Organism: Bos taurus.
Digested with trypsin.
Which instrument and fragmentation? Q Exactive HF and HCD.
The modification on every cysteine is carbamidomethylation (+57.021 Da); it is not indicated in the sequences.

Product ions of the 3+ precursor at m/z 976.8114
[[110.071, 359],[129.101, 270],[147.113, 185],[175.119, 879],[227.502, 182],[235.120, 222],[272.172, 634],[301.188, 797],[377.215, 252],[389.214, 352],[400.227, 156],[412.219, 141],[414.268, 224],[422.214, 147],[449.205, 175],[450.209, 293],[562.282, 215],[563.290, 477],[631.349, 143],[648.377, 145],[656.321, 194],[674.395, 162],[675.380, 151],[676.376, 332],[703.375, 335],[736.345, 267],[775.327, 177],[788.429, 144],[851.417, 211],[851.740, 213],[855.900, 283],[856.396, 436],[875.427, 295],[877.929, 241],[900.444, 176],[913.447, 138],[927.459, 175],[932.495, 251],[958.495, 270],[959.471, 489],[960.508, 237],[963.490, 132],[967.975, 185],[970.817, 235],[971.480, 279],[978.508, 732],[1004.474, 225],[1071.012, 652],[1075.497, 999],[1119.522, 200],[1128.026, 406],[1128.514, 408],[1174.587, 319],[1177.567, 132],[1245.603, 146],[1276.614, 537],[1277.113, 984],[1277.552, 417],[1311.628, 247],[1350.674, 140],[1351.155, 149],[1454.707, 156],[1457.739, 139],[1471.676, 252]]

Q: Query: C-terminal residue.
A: That is arginine (R).

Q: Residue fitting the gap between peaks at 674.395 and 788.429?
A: The separation is 114.034, consistent with asparagine (N) at residue mass 114.043.

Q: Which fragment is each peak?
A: imm(H) (110.071) | y1 (175.119) | b3 (377.215) | y3 (389.214) | internal PTVN (412.219) | y12++ (656.321) | b6 (674.395) | y6 (703.375) | y13++ (736.345) | b7 (788.429) | y8 (875.427) | b16++ (877.929) | b17++ (927.459) | p-H2O+++ (970.817) | y9 (1004.474) | y20++ (1071.012) | y10 (1075.497) | y21-NH3++ (1119.522) | y21++ (1128.026) | y11 (1174.587) | b22++ (1177.567) | b12 (1245.603) | y24++ (1276.614) | y24++ 13C (1277.113) | y12 (1311.628) | b14 (1457.739) | y13 (1471.676)

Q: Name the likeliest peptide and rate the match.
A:
1. KTFPTVNPSTGDVICHVAEGDKADVDR: almost certain

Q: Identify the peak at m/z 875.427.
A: At m/z 875.427: y8, corresponding to the last 8 residues (GDKADVDR), charge 1+.

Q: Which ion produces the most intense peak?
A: For m/z 1075.497, the assignment is y10: the last 10 residues (AEGDKADVDR), charge 1+.